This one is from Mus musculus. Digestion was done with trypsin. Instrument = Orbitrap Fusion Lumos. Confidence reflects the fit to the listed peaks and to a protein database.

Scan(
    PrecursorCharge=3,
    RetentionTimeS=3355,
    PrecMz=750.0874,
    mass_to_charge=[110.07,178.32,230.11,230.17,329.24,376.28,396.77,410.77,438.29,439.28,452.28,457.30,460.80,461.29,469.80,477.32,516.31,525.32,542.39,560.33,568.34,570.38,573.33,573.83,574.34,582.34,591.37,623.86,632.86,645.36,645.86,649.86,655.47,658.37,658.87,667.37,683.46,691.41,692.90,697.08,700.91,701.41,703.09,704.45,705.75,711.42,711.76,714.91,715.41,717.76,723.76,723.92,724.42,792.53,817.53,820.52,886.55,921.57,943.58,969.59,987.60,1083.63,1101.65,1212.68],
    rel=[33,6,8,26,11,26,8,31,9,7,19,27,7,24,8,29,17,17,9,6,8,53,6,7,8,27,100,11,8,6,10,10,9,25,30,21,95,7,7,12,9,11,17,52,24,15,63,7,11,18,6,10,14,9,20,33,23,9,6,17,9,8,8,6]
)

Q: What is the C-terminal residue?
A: It is lysine (K).

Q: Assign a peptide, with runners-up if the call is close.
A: (tmt)-VQLLHTQNTS(ph)LINTK(tmt) - good or (tmt)-VQLLHTQNT(ph)SLINTK(tmt) - speculative

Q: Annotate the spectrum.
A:
- 591.37: y3
- 683.46: b4
- 570.38: b3
- 704.45: y4
- 820.52: b5
- 110.07: imm H
- 410.77: b5++
- 477.32: y2
- 582.34: b8++
- 457.30: b2
- 376.28: y1
- 230.17: tag ion
- 461.29: b6++
- 886.55: y6-H3PO4
- 667.37: b10-H3PO4++
- 817.53: y5
- 452.28: b6-H2O++
- 516.31: b7-H2O++
- 525.32: b7++
- 724.42: b11-H3PO4++ 13C
- 623.86: b9-H2O++
- 329.24: b1
- 723.92: b11-H3PO4++
- 921.57: b6
- 987.60: y7-H3PO4
- 792.53: a5
- 542.39: a3
- 655.47: a4
- 230.11: int. TQ
- 1101.65: y8-H3PO4
- 574.34: y3-NH3
- 632.86: b9++
- 573.83: b8-H2O++ 13C
- 573.33: b8-H2O++

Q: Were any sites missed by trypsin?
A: No.